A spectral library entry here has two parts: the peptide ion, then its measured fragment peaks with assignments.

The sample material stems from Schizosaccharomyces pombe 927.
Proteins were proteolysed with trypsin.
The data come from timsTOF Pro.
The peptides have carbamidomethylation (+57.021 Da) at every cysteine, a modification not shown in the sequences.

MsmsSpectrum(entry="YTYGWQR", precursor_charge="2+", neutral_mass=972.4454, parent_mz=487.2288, moz=[237.121, 270.146, 299.170, 313.185, 327.196, 341.218, 390.209, 391.214, 428.251, 489.259, 505.236, 508.213, 511.319, 515.289, 546.278, 582.326, 598.353, 604.306, 612.378, 615.384, 635.322, 643.314, 661.326, 662.351, 669.389, 686.418, 687.425, 691.320, 700.399, 709.342, 725.397, 733.376, 760.395, 785.487, 789.390, 805.448, 810.389, 873.482, 979.514, 1003.504], abundance=[6.5, 14.8, 8.2, 10.8, 5.6, 9.8, 5.8, 6.5, 12.2, 7.6, 19.1, 5.9, 8.3, 6.2, 63.2, 5.4, 7.0, 9.5, 14.0, 11.8, 15.4, 6.1, 52.6, 8.5, 10.2, 26.7, 27.2, 10.9, 14.0, 100.0, 31.5, 7.0, 58.1, 20.8, 19.2, 5.4, 55.7, 5.8, 6.2, 20.1], annotation=["a2", "", "", "", "", "", "", "", "", "y3", "", "", "", "", "y4", "", "", "", "", "", "", "", "", "", "", "", "", "", "", "y5", "", "", "", "", "", "", "y6", "", "", ""])
Match confidence: confident

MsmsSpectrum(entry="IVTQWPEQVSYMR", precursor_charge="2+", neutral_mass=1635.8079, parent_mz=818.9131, moz=[296.191, 296.199, 314.209, 324.164, 342.175, 343.172, 373.255, 416.189, 424.254, 442.266, 453.247, 516.271, 529.279, 556.254, 600.348, 605.318, 628.347, 647.350, 649.336, 655.320, 658.345, 704.372, 713.836, 762.367, 783.376, 783.396, 803.439, 804.441, 805.445, 912.424, 967.511, 968.511, 1009.477, 1195.555, 1293.696, 1319.685, 1390.708, 1424.672, 1616.850, 1619.803], abundance=[3.4, 4.6, 3.6, 4.7, 5.5, 4.3, 4.1, 8.2, 5.7, 15.2, 3.8, 7.0, 5.3, 15.4, 14.2, 4.7, 19.2, 8.9, 3.6, 15.8, 6.7, 5.5, 3.4, 3.6, 8.2, 4.4, 4.2, 13.9, 32.0, 7.7, 6.5, 17.1, 100.0, 27.8, 4.6, 4.3, 4.7, 5.5, 16.2, 6.3], annotation=["", "b3-H2O", "b3", "", "", "", "", "internal-TQW", "b4-H2O", "b4", "", "", "", "y4", "a5", "", "b5", "", "", "y5", "", "", "", "y12++", "y6", "", "", "", "", "y7", "", "", "y8", "y9", "", "", "", "y11", "", ""])
Match confidence: confident